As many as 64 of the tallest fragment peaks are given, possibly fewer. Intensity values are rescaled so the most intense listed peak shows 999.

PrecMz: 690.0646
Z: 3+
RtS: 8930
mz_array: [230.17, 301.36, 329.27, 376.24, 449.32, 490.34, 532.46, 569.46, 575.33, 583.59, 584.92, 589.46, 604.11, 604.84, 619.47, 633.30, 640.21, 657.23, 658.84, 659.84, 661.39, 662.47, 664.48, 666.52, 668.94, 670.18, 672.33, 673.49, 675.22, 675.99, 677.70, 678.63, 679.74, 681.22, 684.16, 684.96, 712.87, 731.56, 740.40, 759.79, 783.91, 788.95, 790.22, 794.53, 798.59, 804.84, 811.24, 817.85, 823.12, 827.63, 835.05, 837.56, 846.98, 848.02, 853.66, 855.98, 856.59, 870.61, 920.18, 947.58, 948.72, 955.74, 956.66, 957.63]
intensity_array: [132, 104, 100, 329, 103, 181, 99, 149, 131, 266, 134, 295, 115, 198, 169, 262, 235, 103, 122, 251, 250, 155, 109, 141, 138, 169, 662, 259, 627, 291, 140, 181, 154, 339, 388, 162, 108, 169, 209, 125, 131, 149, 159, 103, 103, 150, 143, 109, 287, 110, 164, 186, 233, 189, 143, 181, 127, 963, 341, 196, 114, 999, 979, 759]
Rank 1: (tmt)-VAC(cam)ITEQVLTLVNK(tmt) with a sodium ion in place of a proton (+21.982 Da); the site is not settled
How sure: 0.35
Neutral mass: 2067.172 Da
Peak annotations:
301.36 a1
329.27 b1
376.24 y1
490.34 y2
532.46 a3
589.46 y3
633.30 b9^2
675.22 b10-18^2
740.40 b11^2
790.22 b12^2
835.05 y12^2
846.98 b13^2
870.61 y13^2

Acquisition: Sample species: Homo sapiens. The digest was prepared with trypsin. Instrument: Orbitrap Fusion Lumos (fragmentation by CID). The fragment scans are low resolution (about ±0.5 m/z).